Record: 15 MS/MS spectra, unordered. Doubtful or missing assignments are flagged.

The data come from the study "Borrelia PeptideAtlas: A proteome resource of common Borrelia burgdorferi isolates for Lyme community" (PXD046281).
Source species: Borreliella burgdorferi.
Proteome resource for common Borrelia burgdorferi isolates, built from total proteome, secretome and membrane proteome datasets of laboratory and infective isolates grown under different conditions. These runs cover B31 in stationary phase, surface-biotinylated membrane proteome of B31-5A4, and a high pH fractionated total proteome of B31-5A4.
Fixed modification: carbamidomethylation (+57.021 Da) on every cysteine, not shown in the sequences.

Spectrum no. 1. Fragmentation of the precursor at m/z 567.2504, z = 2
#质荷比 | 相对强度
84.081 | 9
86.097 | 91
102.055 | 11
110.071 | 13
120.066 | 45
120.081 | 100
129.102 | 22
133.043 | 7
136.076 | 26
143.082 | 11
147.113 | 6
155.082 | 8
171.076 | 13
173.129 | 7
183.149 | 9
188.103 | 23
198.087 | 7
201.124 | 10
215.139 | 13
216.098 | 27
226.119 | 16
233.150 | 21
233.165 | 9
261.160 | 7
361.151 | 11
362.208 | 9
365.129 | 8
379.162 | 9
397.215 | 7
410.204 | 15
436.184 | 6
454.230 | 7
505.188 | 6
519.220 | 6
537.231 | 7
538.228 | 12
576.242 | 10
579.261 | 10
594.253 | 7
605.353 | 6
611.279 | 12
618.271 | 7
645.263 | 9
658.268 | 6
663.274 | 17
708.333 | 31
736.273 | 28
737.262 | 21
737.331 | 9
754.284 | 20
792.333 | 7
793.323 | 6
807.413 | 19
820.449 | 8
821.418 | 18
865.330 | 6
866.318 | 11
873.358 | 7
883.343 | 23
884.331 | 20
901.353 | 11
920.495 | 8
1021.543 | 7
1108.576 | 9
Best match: NTYGTGCFLT - confident
Calculated monoisotopic mass: 1132.4859 Da; Precursor neutral mass: 1132.486 Da; Order not shown by the fragments: N1-T2
What each peak is:
- Imm-F, 120.081
- Imm-L/I, 86.097
- y1, 120.066
- b7-H2O, 736.273
- b2, 216.098
- Imm-Y, 136.076
- b8-H2O, 883.343
- a2, 188.103
- y2, 233.150
- b7-NH3, 737.262
- b7, 754.284
- b8-NH3, 884.331
- y2-H2O, 215.139
- b8, 901.353
- y1-H2O, 102.055
- b3-H2O, 361.151
- b6-H2O, 576.242
- y5-H2O, 579.261
- internal-FL-CO, 233.165
- y7-H2O, 737.331
- b3, 379.162
- y3-H2O, 362.208
- internal-GCF, 365.129
- b6, 594.253
- Imm-C(cam), 133.043
- b2-H2O, 198.087
- b5, 537.231
- a8, 873.358
- internal-FL, 261.160
- b5-H2O, 519.220
- b4, 436.184

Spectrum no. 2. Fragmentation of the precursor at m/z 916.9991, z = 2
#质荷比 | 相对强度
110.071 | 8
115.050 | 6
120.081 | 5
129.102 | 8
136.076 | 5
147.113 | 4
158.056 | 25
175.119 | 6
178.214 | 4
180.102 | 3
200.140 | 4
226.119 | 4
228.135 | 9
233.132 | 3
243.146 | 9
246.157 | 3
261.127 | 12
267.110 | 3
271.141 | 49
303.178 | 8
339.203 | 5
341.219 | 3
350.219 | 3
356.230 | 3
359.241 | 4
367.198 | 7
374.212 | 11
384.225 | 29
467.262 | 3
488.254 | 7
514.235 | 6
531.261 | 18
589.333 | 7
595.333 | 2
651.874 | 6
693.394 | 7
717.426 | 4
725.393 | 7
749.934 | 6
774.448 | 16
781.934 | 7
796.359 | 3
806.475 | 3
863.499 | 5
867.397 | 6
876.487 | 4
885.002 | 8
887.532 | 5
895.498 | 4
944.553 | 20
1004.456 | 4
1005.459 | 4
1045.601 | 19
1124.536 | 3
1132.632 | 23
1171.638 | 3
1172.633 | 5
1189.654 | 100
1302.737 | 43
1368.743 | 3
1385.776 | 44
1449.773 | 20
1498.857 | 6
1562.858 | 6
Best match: (ac)-N(deam)IIM(ox)IGSTGIGKTEIAR - fairly confident
Calculated monoisotopic mass: 1831.9714 Da; Precursor neutral mass: 1831.984 Da; Order not shown by the fragments: N1-I2, T13-E14
What each peak is:
- y12, 1189.654
- y14-CH4SO, 1385.776
- y13, 1302.737
- y11, 1132.632
- y14, 1449.773
- y9, 944.553
- y10, 1045.601
- y7, 774.448
- internal-IM(ox), 261.127
- internal-IIM(ox), 374.212
- internal-GIG, 228.135
- p-CH4SO²⁺, 885.002
- y14²⁺, 725.393
- y5, 589.333
- y14-CH4SO²⁺, 693.394
- y15²⁺, 781.934
- y15, 1562.858
- y15-CH4SO²⁺, 749.934
- y1, 175.119
- y15-CH4SO, 1498.857
- y13²⁺, 651.874
- y12-NH3, 1172.633
- y8, 887.532
- y3, 359.241
- y6, 717.426
- internal-IM(ox)-CO, 233.132
- y2, 246.157
- y12-H2O, 1171.638
- internal-GIGK, 356.230
- y12²⁺, 595.333

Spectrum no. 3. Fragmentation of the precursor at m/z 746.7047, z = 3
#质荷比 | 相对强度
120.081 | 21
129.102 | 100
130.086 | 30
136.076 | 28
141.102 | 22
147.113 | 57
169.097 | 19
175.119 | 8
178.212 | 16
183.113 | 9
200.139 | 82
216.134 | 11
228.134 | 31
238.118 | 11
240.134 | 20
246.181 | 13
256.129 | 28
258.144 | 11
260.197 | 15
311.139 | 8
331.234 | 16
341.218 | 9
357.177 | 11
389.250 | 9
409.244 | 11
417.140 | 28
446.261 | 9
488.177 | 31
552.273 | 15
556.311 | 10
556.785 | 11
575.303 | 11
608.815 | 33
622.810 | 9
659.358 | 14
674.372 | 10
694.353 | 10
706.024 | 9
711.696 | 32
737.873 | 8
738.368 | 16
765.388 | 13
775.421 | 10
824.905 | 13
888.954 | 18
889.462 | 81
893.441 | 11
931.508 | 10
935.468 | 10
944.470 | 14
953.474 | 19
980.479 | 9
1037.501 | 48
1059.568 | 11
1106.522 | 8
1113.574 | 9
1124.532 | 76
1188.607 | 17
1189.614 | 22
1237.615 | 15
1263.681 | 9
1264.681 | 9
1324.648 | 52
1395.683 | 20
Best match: no peptide assigned
Precursor neutral mass: 2237.092 Da

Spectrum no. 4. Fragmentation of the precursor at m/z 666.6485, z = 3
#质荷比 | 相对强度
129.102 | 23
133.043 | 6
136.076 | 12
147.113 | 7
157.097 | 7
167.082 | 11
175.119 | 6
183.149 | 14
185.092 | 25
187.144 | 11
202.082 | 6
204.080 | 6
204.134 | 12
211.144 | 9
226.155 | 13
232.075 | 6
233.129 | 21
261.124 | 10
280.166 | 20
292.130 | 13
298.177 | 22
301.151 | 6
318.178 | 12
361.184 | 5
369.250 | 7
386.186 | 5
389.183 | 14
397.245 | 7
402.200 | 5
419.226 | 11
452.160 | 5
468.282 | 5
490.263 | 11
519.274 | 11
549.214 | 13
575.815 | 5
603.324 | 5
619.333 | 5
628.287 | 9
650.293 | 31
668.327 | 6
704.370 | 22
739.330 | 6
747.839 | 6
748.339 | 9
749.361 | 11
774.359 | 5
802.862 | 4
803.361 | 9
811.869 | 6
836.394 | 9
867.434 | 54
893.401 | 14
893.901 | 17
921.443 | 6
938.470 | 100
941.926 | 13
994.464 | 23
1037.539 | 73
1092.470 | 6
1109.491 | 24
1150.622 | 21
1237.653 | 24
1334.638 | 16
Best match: (pyro)-EGGRTT(ph)PSIVAYTNKGER - leaning; (pyro)-EGGRT(ph)TPSIVAYTNKGER - doubtful
Precursor neutral mass: 1996.924 Da
What each peak is, taking the likeliest candidate:
- y8, 938.470
- y9, 1037.539
- y7, 867.434
- y11, 1237.653
- y6, 704.370
- internal-PSI, 298.177
- y10, 1150.622
- internal-PSI-H2O, 280.166
- Imm-Y, 136.076
- y13-H2O²⁺, 749.361
- y9²⁺, 519.274
- internal-PSIV, 397.245
- y1, 175.119
- y8-NH3, 921.443
- y11²⁺, 619.333
- y10²⁺, 575.815
- y3, 361.184
- internal-PSIVA, 468.282
- y5, 603.324

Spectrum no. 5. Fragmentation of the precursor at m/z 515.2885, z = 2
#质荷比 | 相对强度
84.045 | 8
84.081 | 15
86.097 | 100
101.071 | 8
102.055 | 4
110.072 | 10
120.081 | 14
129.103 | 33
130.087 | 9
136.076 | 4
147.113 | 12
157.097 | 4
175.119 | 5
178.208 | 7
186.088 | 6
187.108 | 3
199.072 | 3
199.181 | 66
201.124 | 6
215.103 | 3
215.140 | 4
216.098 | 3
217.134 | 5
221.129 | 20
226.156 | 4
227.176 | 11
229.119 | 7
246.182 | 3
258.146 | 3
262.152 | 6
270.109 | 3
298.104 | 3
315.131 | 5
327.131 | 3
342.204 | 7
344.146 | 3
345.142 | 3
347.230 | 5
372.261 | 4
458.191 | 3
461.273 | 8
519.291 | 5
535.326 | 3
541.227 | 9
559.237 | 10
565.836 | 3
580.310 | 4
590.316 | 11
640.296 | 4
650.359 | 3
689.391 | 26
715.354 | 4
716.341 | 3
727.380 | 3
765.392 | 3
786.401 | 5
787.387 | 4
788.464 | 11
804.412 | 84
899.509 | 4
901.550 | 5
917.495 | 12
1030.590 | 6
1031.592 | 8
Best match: none found
Precursor neutral mass: 1028.562 Da

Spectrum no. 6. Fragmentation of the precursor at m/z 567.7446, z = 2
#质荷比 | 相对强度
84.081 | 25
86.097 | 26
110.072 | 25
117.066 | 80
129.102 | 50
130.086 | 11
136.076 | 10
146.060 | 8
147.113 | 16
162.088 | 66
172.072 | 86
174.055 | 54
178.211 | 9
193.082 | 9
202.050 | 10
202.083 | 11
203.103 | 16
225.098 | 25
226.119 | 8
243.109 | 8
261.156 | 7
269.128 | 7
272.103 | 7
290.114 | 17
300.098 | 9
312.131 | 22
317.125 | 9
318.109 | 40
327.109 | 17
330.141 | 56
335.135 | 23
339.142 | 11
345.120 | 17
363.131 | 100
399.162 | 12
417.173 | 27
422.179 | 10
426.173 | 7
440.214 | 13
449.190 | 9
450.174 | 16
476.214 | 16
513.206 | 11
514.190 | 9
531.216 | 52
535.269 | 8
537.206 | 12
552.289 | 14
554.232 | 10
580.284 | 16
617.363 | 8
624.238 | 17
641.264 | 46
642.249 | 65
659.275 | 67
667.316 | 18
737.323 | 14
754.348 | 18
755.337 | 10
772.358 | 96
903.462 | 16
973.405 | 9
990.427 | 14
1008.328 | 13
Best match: no reliable match
Precursor neutral mass: 1133.475 Da

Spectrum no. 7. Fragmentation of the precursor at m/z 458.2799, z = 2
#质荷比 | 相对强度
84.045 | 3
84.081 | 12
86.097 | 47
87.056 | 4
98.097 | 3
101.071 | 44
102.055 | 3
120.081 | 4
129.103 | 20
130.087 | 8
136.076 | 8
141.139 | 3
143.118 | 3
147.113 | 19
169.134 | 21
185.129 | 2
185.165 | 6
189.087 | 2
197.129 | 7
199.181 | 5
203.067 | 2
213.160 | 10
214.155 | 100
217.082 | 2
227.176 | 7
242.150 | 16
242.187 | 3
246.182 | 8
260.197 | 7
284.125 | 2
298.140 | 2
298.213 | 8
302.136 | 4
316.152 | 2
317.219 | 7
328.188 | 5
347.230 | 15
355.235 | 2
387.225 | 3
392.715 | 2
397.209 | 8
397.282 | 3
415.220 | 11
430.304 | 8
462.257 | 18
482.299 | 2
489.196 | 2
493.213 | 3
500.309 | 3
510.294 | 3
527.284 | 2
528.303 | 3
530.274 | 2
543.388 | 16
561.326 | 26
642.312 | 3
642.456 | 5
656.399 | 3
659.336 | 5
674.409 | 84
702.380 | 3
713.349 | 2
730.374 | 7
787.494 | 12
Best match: LQIVSN(deam)IK - confident
Calculated monoisotopic mass: 914.5437 Da; Precursor neutral mass: 914.545 Da; Order not shown by the fragments: L1-Q2, S5-N6
What each peak is:
- a2, 214.155
- y6, 674.409
- Imm-L/I, 86.097
- Imm-Q, 101.071
- y5, 561.326
- y1-H2O, 129.103
- y1, 147.113
- y4, 462.257
- b2, 242.150
- Imm-K-NH3, 84.081
- internal-IVSN(deam), 415.220
- internal-IV, 213.160
- y1-NH3, 130.087
- y2, 260.197
- internal-IV-CO, 185.165
- internal-VSN(deam), 302.136
- y6-H2O, 656.399
- Imm-Q-NH3, 84.045
- y2-H2O, 242.187
- b3, 355.235
- internal-SN(deam)I-H2O, 298.140
- internal-VSN(deam)-H2O, 284.125
- internal-SN(deam), 203.067
- internal-SN(deam)I, 316.152

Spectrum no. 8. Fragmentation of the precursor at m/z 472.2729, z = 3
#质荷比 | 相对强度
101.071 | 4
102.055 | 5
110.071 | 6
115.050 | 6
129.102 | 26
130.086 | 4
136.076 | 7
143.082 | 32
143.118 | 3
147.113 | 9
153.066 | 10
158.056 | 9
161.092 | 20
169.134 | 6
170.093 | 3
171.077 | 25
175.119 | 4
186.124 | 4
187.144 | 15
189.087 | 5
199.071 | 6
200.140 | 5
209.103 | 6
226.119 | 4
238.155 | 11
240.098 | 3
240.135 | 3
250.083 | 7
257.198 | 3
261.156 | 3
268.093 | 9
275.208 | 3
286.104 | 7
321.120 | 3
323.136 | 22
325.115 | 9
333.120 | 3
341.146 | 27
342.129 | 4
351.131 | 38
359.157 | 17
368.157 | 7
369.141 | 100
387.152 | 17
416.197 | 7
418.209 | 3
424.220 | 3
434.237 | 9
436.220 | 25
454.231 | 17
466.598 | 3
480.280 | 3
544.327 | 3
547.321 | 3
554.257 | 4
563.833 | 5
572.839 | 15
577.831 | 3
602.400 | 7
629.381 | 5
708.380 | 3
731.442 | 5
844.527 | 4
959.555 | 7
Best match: unknown
Precursor neutral mass: 1413.797 Da

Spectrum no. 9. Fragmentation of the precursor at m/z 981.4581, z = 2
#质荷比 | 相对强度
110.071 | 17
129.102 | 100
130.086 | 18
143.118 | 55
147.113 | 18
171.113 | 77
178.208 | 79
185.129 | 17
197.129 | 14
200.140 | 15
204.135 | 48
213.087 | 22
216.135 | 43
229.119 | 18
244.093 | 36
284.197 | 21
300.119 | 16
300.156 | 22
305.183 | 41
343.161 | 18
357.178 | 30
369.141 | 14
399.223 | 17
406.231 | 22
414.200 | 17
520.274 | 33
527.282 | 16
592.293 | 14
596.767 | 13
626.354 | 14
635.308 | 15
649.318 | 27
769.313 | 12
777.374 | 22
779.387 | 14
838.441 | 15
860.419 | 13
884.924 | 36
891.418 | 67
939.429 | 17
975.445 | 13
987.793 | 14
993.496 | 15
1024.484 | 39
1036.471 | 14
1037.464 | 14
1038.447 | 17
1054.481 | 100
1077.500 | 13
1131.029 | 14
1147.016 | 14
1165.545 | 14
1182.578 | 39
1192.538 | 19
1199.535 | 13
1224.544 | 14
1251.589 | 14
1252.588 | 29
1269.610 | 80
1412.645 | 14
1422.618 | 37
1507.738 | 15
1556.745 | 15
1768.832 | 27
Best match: no confident match
Precursor neutral mass: 1960.902 Da

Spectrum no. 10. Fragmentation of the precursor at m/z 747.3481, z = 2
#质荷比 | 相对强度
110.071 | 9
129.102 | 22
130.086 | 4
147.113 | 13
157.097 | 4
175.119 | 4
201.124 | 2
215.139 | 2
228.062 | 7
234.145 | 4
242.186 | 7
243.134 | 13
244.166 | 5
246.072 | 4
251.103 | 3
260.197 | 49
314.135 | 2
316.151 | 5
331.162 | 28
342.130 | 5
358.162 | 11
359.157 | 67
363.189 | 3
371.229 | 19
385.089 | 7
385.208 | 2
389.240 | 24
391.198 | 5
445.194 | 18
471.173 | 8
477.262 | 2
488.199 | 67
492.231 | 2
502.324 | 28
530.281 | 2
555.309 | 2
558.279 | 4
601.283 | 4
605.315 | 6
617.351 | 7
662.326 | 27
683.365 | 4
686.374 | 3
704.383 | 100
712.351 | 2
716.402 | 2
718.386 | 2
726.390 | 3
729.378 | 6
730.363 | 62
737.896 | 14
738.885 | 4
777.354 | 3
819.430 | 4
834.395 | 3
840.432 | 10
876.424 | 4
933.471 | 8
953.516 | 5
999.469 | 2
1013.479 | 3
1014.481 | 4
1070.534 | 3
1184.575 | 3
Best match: not identified
Precursor neutral mass: 1492.682 Da

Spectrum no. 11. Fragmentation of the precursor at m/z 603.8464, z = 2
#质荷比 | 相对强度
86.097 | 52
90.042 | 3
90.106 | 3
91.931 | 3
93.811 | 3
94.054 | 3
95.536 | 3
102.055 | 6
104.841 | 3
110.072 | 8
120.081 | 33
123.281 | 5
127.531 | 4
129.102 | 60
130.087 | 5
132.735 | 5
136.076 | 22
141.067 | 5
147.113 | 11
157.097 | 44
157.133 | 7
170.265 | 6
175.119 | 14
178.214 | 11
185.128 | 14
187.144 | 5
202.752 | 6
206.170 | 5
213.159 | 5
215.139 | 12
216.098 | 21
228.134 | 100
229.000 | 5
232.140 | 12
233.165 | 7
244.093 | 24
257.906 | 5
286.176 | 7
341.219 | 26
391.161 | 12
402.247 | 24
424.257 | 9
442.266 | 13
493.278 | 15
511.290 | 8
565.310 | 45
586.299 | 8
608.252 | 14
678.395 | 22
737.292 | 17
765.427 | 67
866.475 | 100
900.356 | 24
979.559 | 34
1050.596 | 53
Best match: (ac)-IALTSIYGIGR selected as M+1 - fairly confident
Calculated monoisotopic mass: 1204.6816 Da; Precursor neutral mass: 1205.678 Da (M+1 peak); Order not shown by the fragments: G8-I9
What each peak is:
- y8, 866.475
- internal-GIG, 228.134
- y7, 765.427
- y10, 1050.596
- Imm-L/I, 86.097
- y5, 565.310
- y9, 979.559
- y4, 402.247
- Imm-Y, 136.076
- y6, 678.395
- y1, 175.119
- internal-AL, 185.128
- internal-LT, 215.139
- y2, 232.140
- internal-ALT, 286.176
- internal-AL-CO, 157.133
- internal-LT-CO, 187.144

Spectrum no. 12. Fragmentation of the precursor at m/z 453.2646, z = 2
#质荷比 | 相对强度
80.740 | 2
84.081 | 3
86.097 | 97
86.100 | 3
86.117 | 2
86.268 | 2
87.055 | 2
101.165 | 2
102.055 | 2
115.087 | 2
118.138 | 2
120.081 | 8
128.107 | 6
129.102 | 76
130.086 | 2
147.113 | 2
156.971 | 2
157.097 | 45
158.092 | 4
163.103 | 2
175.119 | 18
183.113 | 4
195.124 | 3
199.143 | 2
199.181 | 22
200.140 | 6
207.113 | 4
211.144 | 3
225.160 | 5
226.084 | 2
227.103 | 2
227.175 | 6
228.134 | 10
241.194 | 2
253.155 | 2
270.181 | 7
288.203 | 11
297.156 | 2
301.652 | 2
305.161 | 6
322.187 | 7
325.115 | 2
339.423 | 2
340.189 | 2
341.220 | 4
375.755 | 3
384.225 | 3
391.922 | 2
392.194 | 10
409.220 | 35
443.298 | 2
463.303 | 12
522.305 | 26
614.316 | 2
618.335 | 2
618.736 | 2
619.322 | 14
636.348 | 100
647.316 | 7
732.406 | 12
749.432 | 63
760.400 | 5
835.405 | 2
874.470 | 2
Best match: (ac)-LLNISFR selected as M+1 - fairly confident
Calculated monoisotopic mass: 903.5178 Da; Precursor neutral mass: 904.515 Da (M+1 peak); Order not shown by the fragments: none
What each peak is:
- y5, 636.348
- Imm-L/I, 86.097
- y6, 749.432
- y3, 409.220
- y4, 522.305
- y1, 175.119
- y5-NH3, 619.322
- y6-NH3, 732.406
- y3-NH3, 392.194
- internal-LN, 228.134
- Imm-F, 120.081
- y2, 322.187
- internal-LN-CO, 200.140
- y2-NH3, 305.161
- a1, 128.107
- y1-NH3, 158.092
- internal-LNI, 341.220
- Imm-N, 87.055
- y5-H2O, 618.335
- a2, 241.194

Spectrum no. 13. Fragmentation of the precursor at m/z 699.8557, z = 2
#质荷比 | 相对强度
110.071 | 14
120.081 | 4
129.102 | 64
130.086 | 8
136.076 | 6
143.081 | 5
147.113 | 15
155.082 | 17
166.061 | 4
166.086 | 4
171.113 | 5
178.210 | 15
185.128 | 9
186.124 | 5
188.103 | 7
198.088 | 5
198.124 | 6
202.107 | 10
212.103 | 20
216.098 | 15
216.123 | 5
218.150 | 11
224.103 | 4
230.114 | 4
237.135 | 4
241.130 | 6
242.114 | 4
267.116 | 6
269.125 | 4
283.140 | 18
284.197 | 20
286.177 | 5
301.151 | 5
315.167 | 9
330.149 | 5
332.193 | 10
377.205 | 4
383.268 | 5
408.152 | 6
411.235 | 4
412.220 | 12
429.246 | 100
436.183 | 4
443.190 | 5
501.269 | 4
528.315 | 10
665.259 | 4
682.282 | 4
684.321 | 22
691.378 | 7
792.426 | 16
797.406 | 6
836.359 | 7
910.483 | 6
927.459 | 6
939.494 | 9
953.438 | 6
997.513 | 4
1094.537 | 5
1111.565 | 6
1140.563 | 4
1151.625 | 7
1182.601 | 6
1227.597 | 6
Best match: not identified
Precursor neutral mass: 1397.697 Da

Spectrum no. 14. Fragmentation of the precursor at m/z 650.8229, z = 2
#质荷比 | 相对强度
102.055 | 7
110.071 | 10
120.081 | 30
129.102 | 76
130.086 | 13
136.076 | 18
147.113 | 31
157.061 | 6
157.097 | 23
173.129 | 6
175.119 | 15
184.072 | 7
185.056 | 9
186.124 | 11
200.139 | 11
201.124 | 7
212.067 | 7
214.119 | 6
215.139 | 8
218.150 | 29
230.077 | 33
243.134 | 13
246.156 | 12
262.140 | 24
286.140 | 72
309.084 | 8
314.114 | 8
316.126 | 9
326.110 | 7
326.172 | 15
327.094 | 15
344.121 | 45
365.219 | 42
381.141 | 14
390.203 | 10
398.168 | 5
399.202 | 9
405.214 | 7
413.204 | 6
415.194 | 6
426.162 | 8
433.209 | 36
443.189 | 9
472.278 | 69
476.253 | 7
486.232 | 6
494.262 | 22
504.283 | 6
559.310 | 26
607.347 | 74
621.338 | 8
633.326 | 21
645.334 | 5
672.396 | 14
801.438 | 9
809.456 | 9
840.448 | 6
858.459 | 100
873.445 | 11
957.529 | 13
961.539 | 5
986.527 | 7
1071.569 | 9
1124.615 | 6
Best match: NN(deam)NVGELSPLDK - leaning; N(deam)NNVGELSPLDK - doubtful
Precursor neutral mass: 1299.631 Da
What each peak is, taking the likeliest candidate:
- y8, 858.459
- y1-H2O, 129.102
- internal-VGE, 286.140
- y4, 472.278
- b3, 344.121
- b2, 230.077
- y1, 147.113
- y5, 559.310
- y2, 262.140
- b3-NH3, 327.094
- internal-PLD, 326.172
- y6, 672.396
- y1-NH3, 130.086
- y9, 957.529
- y7, 801.438
- b4, 443.189
- y10, 1071.569
- a3, 316.126
- b4-NH3, 426.162
- b3-H2O, 326.110
- b2-H2O, 212.067
- Imm-E, 102.055
- y8-H2O, 840.448
- a4, 415.194
- internal-SPLD, 413.204

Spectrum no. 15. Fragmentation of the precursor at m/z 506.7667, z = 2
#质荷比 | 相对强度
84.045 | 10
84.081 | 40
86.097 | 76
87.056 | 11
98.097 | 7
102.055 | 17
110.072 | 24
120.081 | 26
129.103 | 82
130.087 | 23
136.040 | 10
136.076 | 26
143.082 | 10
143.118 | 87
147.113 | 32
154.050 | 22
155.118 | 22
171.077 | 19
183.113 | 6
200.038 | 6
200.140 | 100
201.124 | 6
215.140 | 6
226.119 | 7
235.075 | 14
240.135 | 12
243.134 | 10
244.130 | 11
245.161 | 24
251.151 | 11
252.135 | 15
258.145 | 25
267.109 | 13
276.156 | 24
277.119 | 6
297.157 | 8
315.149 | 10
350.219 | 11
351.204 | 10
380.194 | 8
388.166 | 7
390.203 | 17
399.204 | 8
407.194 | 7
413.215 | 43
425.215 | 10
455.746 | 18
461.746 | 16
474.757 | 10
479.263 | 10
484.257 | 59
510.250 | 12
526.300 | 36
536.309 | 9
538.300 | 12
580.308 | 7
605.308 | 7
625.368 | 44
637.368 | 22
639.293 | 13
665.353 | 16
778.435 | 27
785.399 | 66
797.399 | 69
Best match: (pyro)-QLCVLHEK selected as M+3 - confident
Calculated monoisotopic mass: 1008.5063 Da; Precursor neutral mass: 1011.519 Da (M+3 peak); Order not shown by the fragments: Q1-L2
What each peak is:
- y1-H2O, 129.103
- Imm-L/I, 86.097
- y6, 785.399
- y5, 625.368
- y3, 413.215
- Imm-K-NH3, 84.081
- y4, 526.300
- y1, 147.113
- y2-H2O, 258.145
- y2, 276.156
- Imm-H, 110.072
- y1-NH3, 130.087
- Imm-E, 102.055
- internal-CVLH, 510.250
- internal-VLH, 350.219
- internal-VLHE, 479.263
- a1, 84.045
- internal-LHE, 380.194